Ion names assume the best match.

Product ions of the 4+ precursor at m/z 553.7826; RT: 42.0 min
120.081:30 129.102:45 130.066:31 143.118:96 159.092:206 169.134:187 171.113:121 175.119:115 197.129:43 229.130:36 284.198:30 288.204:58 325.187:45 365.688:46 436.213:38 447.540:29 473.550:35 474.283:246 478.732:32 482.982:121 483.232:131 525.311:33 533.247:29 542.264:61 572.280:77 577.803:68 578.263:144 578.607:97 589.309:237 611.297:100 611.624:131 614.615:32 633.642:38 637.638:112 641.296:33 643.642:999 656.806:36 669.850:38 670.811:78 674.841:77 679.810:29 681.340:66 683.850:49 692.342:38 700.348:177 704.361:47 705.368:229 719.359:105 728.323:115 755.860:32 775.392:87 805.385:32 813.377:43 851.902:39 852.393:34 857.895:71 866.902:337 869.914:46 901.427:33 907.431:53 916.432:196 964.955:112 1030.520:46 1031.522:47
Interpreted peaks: no ion series assigned
Candidate sequences: not identified
Measured neutral mass: 2211.101 Da

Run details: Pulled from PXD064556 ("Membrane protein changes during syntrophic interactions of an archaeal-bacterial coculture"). Organisms in this study: Nitratidesulfovibrio vulgaris str. Hildenborough and Methanococcus maripaludis S2. Recorded for this sample: treatment: monoculture; material: whole cells; medium: CCMA medium, anaerobic, 37 °C; time: stationary phase. Digestion enzyme: trypsin. Fragment spectra were generated by HCD and measured on Orbitrap Exploris 480.